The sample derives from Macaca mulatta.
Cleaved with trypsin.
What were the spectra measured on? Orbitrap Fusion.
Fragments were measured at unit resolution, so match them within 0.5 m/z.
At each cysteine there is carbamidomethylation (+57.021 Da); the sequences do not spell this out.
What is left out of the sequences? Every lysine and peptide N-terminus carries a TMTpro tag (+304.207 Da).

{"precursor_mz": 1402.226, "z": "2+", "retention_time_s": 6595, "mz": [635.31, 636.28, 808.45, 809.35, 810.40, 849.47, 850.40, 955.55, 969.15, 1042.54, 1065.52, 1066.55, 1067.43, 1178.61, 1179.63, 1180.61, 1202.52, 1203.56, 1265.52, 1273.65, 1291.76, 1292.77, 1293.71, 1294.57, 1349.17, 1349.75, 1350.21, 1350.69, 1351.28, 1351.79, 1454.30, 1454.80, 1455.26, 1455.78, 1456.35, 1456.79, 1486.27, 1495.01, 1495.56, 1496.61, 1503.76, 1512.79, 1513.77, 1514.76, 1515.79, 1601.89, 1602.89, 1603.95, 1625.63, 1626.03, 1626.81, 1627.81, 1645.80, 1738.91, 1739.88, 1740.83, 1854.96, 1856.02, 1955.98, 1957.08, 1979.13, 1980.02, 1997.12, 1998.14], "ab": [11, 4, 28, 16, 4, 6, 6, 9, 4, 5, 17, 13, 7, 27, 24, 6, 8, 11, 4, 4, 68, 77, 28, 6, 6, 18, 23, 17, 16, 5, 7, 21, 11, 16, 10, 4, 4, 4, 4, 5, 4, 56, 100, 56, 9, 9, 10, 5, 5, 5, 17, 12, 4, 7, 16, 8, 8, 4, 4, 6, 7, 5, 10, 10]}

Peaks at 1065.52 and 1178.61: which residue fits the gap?
Peak-to-peak difference 113.09; matches leucine or isoleucine (L/I), residue mass 113.08.

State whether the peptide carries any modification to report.
No.

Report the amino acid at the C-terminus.
That is lysine (K).

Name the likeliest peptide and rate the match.
SQDTITDLLPNVCSFPMEK (0.99)

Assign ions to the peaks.
* 808.45 = y_4
* 955.55 = y_5
* 1042.54 = y_6
* 1202.52 = y_7
* 1512.79 = y_10
* 1738.91 = y_12
* 635.31 = b_3
* 849.47 = b_5
* 1065.52 = b_7
* 1178.61 = b_8
* 1291.76 = b_9
* 1601.89 = b_12
* 969.15 = y_14-H2O(2+)
* 1273.65 = b_9-H2O
* 636.28 = b_3 M+1
* 809.35 = y_4 M+1
* 1066.55 = b_7 M+1
* 1179.63 = b_8 M+1
* 1602.89 = b_12 M+1

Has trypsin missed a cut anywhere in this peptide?
No, none.

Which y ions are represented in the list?
y4, y5, y6, y7, y10 and y12.